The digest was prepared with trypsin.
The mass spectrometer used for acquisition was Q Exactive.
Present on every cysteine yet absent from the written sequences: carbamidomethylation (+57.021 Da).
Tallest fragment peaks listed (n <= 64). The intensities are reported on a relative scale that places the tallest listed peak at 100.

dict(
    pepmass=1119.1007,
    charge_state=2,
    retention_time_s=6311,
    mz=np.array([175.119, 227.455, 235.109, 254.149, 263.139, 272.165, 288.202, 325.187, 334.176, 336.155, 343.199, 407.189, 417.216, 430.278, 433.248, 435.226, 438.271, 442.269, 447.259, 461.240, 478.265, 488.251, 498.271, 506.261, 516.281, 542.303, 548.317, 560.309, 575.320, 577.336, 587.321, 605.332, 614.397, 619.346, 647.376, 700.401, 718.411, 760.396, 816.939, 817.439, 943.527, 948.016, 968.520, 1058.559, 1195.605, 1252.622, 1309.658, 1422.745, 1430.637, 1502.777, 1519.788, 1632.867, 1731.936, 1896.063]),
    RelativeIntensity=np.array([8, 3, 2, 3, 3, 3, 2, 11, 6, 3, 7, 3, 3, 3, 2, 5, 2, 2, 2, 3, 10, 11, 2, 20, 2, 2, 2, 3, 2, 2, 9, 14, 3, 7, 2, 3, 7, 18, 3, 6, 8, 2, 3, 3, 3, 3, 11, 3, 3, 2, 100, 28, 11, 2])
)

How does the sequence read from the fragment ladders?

With a charge of 2+, the precursor at m/z 1119.1007 amounts to 2236.187 Da as a neutral molecule.

y ladder, starting at 19.018 for water plus a proton, read from the C-terminus:
y1 175.119: +156.101 = R
y2 288.202: +113.083 = L/I
y4 430.278: +142.076 = a mass that would fit A + A
y6 614.397: +184.119 = tentatively A + L/I, order unknown
y 943.527: +329.130 = an unassigned stretch
y 1058.559: +115.032 = D
y 1195.605: +137.046 = H
y 1252.622: +57.017 = G
y 1309.658: +57.036 = G
y 1422.745: +113.087 = L/I
y 1519.788: +97.043 = P
y 1632.867: +113.079 = L/I
y 1731.936: +99.069 = V
Spacing between the final y ion and MH+: 505.26 = an unassigned stretch

Reading the b ions from the N-terminus, with a proton (1.007) as the start:
b 272.165: +271.158 = an unassigned stretch
b 343.199: +71.034 = A
b 506.261: +163.062 = Y
b 605.332: +99.071 = V
b 718.411: +113.079 = L/I

Together the steps give [gap 271.158]AYVLPLGGHD[gap 329.130][gap 184.119][gap 142.076]LR, with each open stretch written as its mass. L stands for leucine or isoleucine, which have the same mass.

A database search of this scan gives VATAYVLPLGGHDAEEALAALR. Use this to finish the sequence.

271.158 Da is VAT, whose residues add up to 271.153.
329.130 Da is AEE, whose residues add up to 329.122.
184.119 Da is AL, whose residues add up to 184.121.
142.076 Da is AA, whose residues add up to 142.074.
The peptide's calculated mass is 2236.185 Da.

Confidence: 0.99
Ion assignments: 175.119 y1, 235.109 internal-AY, 254.149 b3-H2O, 263.139 internal-YV, 272.165 b3, 288.202 y2, 325.187 b4-H2O, 334.176 internal-AYV, 336.155 internal-TAY, 343.199 b4, 430.278 y4, 435.226 internal-TAYV, 447.259 internal-AYVL, 478.265 a5, 488.251 b5-H2O, 506.261 b5, 577.336 a6, 587.321 b6-H2O, 605.332 b6, 614.397 y6, 700.401 b7-H2O, 718.411 b7, 760.396 y15 2+, 816.939 y16 2+, 943.527 y9, 948.016 y18 2+, 1058.559 y10, 1195.605 y11, 1252.622 y12, 1309.658 y13, 1422.745 y14, 1502.777 y15-NH3, 1519.788 y15, 1632.867 y16, 1731.936 y17